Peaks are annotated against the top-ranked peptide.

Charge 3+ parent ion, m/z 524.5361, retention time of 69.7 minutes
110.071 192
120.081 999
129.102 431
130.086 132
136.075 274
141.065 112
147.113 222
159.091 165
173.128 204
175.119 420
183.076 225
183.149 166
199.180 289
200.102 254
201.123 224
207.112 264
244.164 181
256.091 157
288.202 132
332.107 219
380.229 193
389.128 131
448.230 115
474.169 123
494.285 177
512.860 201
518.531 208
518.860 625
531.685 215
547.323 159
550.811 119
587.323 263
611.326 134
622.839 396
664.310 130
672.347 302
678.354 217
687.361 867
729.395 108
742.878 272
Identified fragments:
  175.119 y1
  288.202 y2
  448.230 y3
  664.310 y5
  531.685 y8 2+
  518.531 precursor-H2O 3+
  518.860 precursor-NH3 3+
  120.081 immonium F
Likeliest peptide: QSFFDNMSEC[Carbamidomethyl]IR with a calcium ion in place of two protons (+37.947 Da) (unlocalised) (0.40); or something else (0.60)
Observed mass: 1570.586 Da

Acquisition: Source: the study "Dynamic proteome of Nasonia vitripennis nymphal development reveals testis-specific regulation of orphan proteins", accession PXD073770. This sample is of Nasonia vitripennis origin. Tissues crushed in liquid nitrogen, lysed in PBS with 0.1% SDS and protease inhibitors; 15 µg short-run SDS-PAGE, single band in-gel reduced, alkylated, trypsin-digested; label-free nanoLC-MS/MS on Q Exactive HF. The proteins had been digested by trypsin. Mass spectrometer: Q Exactive HF.